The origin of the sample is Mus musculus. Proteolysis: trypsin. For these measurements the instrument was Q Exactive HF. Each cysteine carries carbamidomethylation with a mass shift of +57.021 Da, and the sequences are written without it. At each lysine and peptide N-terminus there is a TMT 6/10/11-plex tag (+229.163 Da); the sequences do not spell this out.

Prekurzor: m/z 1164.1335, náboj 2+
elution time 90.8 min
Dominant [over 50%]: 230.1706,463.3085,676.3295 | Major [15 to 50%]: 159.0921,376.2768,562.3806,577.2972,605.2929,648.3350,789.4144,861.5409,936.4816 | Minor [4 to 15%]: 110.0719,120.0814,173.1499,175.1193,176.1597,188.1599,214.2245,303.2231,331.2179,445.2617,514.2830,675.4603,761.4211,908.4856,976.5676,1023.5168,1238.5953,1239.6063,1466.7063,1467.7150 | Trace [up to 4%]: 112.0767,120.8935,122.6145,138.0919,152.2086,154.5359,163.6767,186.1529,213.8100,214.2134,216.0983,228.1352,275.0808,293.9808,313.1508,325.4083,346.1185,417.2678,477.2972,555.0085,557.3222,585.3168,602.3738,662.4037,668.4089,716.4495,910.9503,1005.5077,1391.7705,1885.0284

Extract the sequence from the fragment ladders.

Given a precursor m/z of 1164.1335 and a charge of 2+, the neutral mass equals 2326.252 Da.

Beginning at water plus a proton (19.018), read the y ions from the C-terminus:
y1 376.2768: +357.2590 = K(+229.16)
y2 463.3085: +87.0317 = S
y3 562.3806: +99.0721 = V
y4 675.4603: +113.0797 = L/I
y5 861.5409: +186.0806 = W
y6 976.5676: +115.0267 = D
y ion 1391.7705: +415.2029 = a gap that this step does not resolve
What remains between the final y ion and the whole peptide (MH+)? 935.49 = a gap that this step does not resolve

b ions, from the N-terminus, starting at a proton (1.007):
b1 331.2179: +330.2106 = T with the terminal +229.16
b2 445.2617: +114.0438 = N
b3 605.2929: +160.0312 = C(+57.02)
b4 676.3295: +71.0366 = A
b5 789.4144: +113.0849 = L/I
b6 936.4816: +147.0672 = F
b7 1023.5168: +87.0352 = S
b9 1238.5953: +215.0785 = a gap, perhaps N + T, or Q + S
b11 1466.7063: +228.1110 = a gap, perhaps D + L/I, or E + V, or M + P

From b 1238.5953, y 976.5676 and the neutral mass: 113.10 = L/I

Reading, N- to C-terminus: TNCALFS[215.0785]LDWLVSK (unresolved stretches are given as masses). L is written for L/I.

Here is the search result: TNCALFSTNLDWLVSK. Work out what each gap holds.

TN accounts for the 215.0785 gap (calc. 215.091).
Its calculated mass is 2326.240 Da, and the precursor gives 2326.252.

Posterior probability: 0.99
Fragment assignments:
120.0814	imm. F
159.0921	imm. W
216.0983	TN internal
228.1352	NL internal
230.1706	whole tag
275.0808	NC internal
303.2231	a1
331.2179	b1
346.1185	NCA internal
376.2768	y1
417.2678	a2
445.2617	b2
463.3085	y2
562.3806	y3
577.2972	a3
605.2929	b3
648.3350	a4
675.4603	y4
676.3295	b4
761.4211	a5
789.4144	b5
861.5409	y5
908.4856	a6
936.4816	b6
976.5676	y6
1005.5077	b7-H2O
1023.5168	b7
1238.5953	b9
1239.6063	b9 isotope
1391.7705	y10
1466.7063	b11
1467.7150	b11 isotope